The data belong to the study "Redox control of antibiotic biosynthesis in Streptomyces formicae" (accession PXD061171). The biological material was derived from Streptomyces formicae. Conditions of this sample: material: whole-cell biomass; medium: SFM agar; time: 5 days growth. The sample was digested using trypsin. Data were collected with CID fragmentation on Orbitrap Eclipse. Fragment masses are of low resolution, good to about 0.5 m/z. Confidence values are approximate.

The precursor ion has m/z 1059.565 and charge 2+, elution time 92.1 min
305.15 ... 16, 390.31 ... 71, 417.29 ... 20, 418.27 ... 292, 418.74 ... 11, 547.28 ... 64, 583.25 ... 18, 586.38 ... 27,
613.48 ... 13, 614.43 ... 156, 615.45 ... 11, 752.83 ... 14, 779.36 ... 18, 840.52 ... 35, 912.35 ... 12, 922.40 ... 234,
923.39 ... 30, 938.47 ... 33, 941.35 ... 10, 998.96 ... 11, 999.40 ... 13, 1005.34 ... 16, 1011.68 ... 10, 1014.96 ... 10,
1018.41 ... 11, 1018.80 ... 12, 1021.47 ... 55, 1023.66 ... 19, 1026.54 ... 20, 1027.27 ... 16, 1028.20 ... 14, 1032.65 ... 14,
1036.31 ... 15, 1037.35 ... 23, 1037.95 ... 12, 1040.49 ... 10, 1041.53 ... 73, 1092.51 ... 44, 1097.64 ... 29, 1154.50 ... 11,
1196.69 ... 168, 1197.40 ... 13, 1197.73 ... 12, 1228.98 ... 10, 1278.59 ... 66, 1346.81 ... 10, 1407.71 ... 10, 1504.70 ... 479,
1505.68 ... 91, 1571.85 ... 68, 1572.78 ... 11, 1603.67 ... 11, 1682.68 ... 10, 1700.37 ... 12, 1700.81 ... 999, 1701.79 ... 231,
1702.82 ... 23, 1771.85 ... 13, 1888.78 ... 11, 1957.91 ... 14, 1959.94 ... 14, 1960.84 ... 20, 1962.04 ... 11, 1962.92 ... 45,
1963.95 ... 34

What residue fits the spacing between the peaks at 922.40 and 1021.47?
Gap: 99.07 | Match: valine (V) | Residue mass: 99.07

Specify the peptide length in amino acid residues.
Residue count: 16.

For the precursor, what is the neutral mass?
Result 2117.115 Da; calc: (m/z − 1.00728) × 2.

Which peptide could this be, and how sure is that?
[TMTpro]-IPVPEWAVPYDAETAR (confident)

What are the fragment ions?
390.31	a1
418.27	b1
547.28	y5
586.38	a3
614.43	b3
615.45	b3 iso1
840.52	b5
922.40	y8
923.39	y8 iso1
1021.47	y9
1026.54	b6
1092.51	y10
1097.64	b7
1196.69	b8
1278.59	y11
1504.70	y13
1505.68	y13 iso1
1571.85	b11
1572.78	b11 iso1
1700.81	y15
1701.79	y15 iso1

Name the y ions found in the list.
y5, y8, y9, y10, y11, y13 and y15.

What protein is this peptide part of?
Uncharacterized protein (KY5_3554, A0A291QAB7), residues 143 to 158.